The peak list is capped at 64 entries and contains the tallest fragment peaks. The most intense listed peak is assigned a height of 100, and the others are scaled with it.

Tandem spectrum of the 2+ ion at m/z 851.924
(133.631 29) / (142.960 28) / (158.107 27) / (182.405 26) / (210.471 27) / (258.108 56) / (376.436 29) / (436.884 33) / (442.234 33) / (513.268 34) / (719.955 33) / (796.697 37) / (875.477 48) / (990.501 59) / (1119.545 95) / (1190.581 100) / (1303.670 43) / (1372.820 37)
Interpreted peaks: 1190.581 (y11), 1119.545 (y10), 990.501 (y9), 258.108 (int AGE), 875.477 (y8), 1303.670 (y12), 513.268 (b6)
What it could be:
1. AAAGELAEDSGLC[Carbamidomethyl]VLAR	90%
Formula: C70H119N21O26S; Calculated monoisotopic mass: 1701.8356 Da; Backbone bonds with an ion: 5 of 16; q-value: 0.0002; Neutral mass: 1701.833 Da

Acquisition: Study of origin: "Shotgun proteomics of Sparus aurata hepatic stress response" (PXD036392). organism=Sparus aurata. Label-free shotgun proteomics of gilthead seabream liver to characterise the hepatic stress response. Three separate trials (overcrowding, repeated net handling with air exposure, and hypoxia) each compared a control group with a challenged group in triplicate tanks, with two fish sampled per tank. Digested with trypsin. MS/MS acquired on Q Exactive.